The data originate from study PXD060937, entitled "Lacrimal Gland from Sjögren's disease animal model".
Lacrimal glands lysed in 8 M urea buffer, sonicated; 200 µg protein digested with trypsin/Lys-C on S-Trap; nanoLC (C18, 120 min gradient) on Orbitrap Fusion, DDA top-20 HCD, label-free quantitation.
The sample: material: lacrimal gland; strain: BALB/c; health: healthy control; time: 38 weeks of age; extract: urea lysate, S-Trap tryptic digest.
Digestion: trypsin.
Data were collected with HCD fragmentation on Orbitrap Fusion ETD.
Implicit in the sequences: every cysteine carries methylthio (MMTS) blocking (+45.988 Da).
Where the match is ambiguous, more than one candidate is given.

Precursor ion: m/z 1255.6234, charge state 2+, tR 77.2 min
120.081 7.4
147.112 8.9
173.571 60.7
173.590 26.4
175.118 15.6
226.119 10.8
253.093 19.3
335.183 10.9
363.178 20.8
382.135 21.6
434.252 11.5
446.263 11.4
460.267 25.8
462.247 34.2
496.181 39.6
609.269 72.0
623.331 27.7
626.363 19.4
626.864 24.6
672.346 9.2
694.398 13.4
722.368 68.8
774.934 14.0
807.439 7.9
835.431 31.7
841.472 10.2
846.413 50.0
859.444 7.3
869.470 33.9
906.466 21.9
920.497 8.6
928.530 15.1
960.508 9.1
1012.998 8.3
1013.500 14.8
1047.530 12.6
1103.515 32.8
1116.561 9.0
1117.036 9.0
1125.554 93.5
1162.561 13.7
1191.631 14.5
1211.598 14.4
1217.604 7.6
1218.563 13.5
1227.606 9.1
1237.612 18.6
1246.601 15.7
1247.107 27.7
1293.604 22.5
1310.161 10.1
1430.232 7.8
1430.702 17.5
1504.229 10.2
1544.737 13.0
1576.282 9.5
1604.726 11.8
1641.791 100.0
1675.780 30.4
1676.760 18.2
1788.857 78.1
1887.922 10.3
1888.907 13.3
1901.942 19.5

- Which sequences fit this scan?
  FLPGAHVFPGGVLDAADSSPDWVR
Est. probability: 0.99

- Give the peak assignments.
  immonium F	120.081
y_1	175.118
int(PGA)	226.119
int(PGAH)	363.178
y_3	460.267
int(PGAHV)	462.247
b_6	623.331
y_5	672.346
a_8	841.472
y_7	846.413
b_8	869.470
y_19^2	1012.998
y_19^2 M+1	1013.500
y_10	1103.515
y_22-NH3^2	1117.036
y_22^2	1125.554
parent-NH3^2	1247.107
y_13	1430.702
y_15	1544.737
y_16	1641.791
y_17	1788.857
y_18	1887.922